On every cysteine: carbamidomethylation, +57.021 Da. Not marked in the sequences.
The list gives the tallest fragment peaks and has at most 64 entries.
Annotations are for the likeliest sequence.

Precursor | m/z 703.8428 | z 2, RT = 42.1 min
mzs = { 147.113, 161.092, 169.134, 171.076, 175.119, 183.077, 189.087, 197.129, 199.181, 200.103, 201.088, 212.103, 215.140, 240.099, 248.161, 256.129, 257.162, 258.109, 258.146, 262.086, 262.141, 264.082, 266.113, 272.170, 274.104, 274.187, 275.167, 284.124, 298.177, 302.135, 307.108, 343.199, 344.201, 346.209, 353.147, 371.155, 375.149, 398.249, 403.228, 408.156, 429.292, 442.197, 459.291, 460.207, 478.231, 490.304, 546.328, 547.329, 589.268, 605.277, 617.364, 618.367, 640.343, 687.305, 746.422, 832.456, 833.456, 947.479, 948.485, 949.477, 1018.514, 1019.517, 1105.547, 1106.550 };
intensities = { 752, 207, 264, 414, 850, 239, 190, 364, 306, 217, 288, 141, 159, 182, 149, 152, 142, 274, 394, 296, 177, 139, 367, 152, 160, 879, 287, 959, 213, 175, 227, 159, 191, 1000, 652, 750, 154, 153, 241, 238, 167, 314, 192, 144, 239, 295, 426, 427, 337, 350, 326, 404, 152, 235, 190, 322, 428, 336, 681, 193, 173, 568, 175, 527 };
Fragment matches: 147.113 -> y_1, 183.077 -> b_2-H2O, 201.088 -> b_2, 257.162 -> y_2-H2O, 258.146 -> y_2-NH3, 274.104 -> SAD internal, 275.167 -> y_2, 284.124 -> b_3-H2O, 302.135 -> b_3, 343.199 -> ASIA internal, 346.209 -> y_3, 371.155 -> b_4-H2O, 375.149 -> TSAD internal, 442.197 -> b_5-H2O, 459.291 -> y_4, 460.207 -> b_5, 546.328 -> y_5, 617.364 -> y_6, 832.456 -> y_8, 947.479 -> y_9, 1018.514 -> y_10, 1105.547 -> y_11
Ranking:
1. (ac)-ASTSADSQASIAQK (prob. 0.99)
Mods: acetylation on the N-terminus | Monoisotopic mass: 1405.6685 Da | Matched intensity: 38% | Bond coverage: 11 of 13 | From protein: COP9 signalosome complex subunit 5 (JM, B9VTR3) | Organism: Bombyx mori | Observed mass: 1405.671 Da | Residues the ladder does not order: A1-S2, S7-Q8

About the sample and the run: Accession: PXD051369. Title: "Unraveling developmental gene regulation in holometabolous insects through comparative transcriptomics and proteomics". The sample analysed here came from Bombyx mori. The sample: material: whole animal; time: egg, freshly laid (white); stage: egg. Protease: trypsin. Run on Orbitrap Exploris 480, fragmented with HCD.